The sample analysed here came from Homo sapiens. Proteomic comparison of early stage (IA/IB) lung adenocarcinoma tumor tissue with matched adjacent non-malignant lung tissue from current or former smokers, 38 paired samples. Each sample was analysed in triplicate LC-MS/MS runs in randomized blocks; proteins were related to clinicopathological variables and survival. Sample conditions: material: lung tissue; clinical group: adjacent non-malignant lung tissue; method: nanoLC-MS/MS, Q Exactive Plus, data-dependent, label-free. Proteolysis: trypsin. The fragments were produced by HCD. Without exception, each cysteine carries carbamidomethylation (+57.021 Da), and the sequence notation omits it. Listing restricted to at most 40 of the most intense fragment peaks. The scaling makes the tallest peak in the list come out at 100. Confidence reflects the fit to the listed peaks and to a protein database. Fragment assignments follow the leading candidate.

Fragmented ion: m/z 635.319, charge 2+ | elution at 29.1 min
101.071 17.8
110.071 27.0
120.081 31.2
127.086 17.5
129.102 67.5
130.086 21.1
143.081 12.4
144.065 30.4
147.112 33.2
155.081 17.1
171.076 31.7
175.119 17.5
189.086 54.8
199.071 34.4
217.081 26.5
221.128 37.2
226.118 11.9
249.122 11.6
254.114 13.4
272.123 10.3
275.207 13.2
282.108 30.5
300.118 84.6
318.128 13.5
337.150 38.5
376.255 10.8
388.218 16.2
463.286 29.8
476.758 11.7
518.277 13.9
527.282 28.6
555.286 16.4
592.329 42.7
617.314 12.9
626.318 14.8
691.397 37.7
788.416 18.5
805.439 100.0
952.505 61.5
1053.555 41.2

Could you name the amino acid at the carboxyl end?
K, lysine.

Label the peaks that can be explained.
147.112	y1
275.207	y2
376.255	y3
463.286	y4
592.329	y5
691.397	y6
805.439	y7
952.505	y8
476.758	y8++
1053.555	y9
527.282	y9++
217.081	b2
318.128	b3
129.102	y1-H2O
130.086	y1-NH3
788.416	y7-NH3
518.277	y9-H2O++
199.071	b2-H2O
300.118	b3-H2O
189.086	a2
626.318	p-H2O++
221.128	internal-TF-CO
249.122	internal-TF
120.081	immonium F

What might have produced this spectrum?
N[+0.9840]TTFNVESTKK - confident

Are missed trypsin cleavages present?
Total missed: 1 (after K10).